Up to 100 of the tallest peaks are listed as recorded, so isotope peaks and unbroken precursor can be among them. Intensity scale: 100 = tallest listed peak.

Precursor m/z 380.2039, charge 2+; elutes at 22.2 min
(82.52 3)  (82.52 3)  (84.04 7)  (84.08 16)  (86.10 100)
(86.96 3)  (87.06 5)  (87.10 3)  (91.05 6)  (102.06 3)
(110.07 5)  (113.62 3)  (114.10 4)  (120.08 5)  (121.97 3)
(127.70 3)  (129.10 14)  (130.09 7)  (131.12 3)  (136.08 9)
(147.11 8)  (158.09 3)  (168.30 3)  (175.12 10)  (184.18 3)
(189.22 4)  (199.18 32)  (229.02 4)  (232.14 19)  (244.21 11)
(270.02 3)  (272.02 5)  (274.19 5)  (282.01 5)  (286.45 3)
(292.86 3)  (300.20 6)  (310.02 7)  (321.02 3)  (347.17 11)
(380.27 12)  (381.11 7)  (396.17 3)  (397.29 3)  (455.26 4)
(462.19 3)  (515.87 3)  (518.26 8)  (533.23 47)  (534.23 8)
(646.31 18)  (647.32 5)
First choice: IIADDGR
P(correct): 98%
Mods: none; Molecular formula: C31H54N10O12; Precursor error: +1.3 ppm; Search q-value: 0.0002; Residues the ladder does not order: none
Ion assignments: 175.12 y1, 232.14 y2, 347.17 y3, 462.19 y4, 533.23 y5, 646.31 y6, 158.09 y1-NH3, 199.18 a2, 86.10 immonium L/I, 87.10 immonium L/I M+1, 534.23 y5 M+1, 647.32 y6 M+1

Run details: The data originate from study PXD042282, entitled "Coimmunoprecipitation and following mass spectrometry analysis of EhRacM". Species: Entamoeba histolytica HM-1:IMSS. Proteins were subjected to digestion with trypsin. The spectra were recorded on Orbitrap Fusion Lumos.